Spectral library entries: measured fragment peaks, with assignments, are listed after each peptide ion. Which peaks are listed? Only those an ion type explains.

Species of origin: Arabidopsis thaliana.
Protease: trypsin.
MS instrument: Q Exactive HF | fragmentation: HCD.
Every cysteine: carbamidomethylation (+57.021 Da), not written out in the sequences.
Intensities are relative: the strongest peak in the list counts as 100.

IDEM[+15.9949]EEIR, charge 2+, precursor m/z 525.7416
102.055 19 E immonium
175.119 73 y(1)+
201.123 70 a(2)+
229.118 74 b(2)+
288.203 34 y(2)+
358.158 14 b(3)+
546.287 29 y(4)+
693.323 31 y(5)+
758.364 29 y(6)-CH4SO+
822.366 59 y(6)+
873.394 76 y(7)-CH4SO+
937.391 100 y(7)+
Match confidence: 0.99

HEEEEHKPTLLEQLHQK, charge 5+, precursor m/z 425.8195
101.071 10 Q immonium
102.055 46 E immonium
110.072 100 H immonium
129.102 24 y(1)-H2O+
130.087 11 y(1)-NH3+
147.112 8 y(1)+
199.108 7 internal PT
215.139 15 internal TL
243.134 14 internal LE
249.096 7 b(2)-H2O+
257.160 8 y(2)-H2O+
258.144 14 y(2)-NH3+
266.124 10 internal HQ
267.108 27 b(2)+
275.172 27 y(2)+
378.138 14 b(3)-H2O+
382.707 31 y(6)-H2O++
391.710 7 y(6)++
396.152 13 b(3)+
412.228 31 y(3)+
448.254 12 y(7)++
460.198 11 b(7)++
525.193 35 b(4)+
525.314 7 y(4)+
782.415 13 y(6)+
791.291 11 b(6)+
Match confidence: 0.99

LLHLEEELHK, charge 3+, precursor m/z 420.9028
102.055 19 E immonium
110.072 100 H immonium
129.102 37 y(1)-H2O+
130.086 17 y(1)-NH3+
147.113 27 y(1)+
199.181 45 a(2)+
223.155 28 internal LH-CO
227.175 5 b(2)+
243.135 5 internal LE
251.150 99 internal LH
254.647 5 y(4)-H2O++
266.160 18 y(2)-H2O+
284.171 30 y(2)+
319.170 5 y(5)-H2O++
345.514 12 y(8)+++
362.180 6 internal HLE-H2O
364.234 41 b(3)+
380.190 12 internal HLE
397.257 19 y(3)+
449.243 4 y(7)++
477.317 5 b(4)+
493.276 6 internal LHLE
508.289 4 y(4)-H2O+
508.762 14 y(8)-H2O++
509.237 6 internal HLEE
517.766 67 y(8)++
526.296 13 y(4)+
565.304 5 y(9)-H2O++
574.312 22 y(9)++
606.362 6 b(5)+
637.331 5 y(5)-H2O+
655.339 15 y(5)+
766.378 6 y(6)-H2O+
784.381 14 y(6)+
864.442 10 b(7)+
879.455 4 y(7)-H2O+
897.469 31 y(7)+
Match confidence: 0.99

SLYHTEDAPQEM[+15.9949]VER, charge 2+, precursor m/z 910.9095
110.072 77 H immonium
136.077 34 Y immonium
175.120 32 y(1)+
301.130 19 internal YH
473.250 31 a(4)+
501.247 100 b(4)+
602.290 26 b(5)+
720.321 28 y(12)-H2O++
729.319 69 y(12)++
731.336 18 b(6)+
846.368 36 b(7)+
901.902 69 parent-H2O++
904.418 68 y(7)+
917.406 28 b(8)+
975.459 26 y(8)+
1090.485 23 y(9)+
1219.521 36 y(10)+
1256.584 61 y(11)-CH4SO+
1320.571 80 y(11)+
Match confidence: 0.99